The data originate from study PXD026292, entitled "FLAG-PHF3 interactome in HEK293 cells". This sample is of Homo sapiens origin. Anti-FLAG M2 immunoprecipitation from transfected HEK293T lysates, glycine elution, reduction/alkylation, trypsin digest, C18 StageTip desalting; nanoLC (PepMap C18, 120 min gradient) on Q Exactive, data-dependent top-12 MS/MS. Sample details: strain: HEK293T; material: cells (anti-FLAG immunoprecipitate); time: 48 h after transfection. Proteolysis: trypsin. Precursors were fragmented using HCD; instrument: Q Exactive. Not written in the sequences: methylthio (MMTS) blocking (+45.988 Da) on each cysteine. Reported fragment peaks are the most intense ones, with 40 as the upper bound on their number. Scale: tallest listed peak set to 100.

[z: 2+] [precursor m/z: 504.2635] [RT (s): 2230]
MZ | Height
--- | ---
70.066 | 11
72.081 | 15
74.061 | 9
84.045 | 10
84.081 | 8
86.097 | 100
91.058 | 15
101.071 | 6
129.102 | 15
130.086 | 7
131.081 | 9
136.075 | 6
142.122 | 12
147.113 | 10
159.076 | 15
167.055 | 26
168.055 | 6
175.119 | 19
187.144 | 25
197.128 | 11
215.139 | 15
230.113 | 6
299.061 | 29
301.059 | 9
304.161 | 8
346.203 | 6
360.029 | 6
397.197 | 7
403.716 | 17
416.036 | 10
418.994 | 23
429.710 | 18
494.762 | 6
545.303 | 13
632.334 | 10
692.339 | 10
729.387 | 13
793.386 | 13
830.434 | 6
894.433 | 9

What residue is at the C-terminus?
Arginine, symbol R.

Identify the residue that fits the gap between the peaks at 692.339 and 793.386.
They sit 101.047 apart, and that matches threonine (T) (residue mass 101.048).

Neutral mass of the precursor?
1006.512 Da, found by subtracting 1.00728 from the m/z and multiplying the difference by 2.

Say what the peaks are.
74.061 immonium T, 84.045 immonium E-H2O, 86.097 immonium L/I, 101.071 immonium Q, 175.119 y1, 187.144 a2, 197.128 b2-H2O, 215.139 b2, 304.161 y2, 397.197 y6 2+, 545.303 y4, 692.339 y5, 729.387 y6-CH4SO, 793.386 y6, 830.434 y7-CH4SO, 894.433 y7

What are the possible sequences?
ITTM(ox)QLER [99%]

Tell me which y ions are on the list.
y1, y2, y4, y5, y6 and y7.

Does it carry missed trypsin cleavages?
There are none.

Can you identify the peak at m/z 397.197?
The peak at m/z 397.197 is assigned to y6 2+, which represents the last 6 residues (TMQLER), charge 2+.

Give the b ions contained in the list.
b2.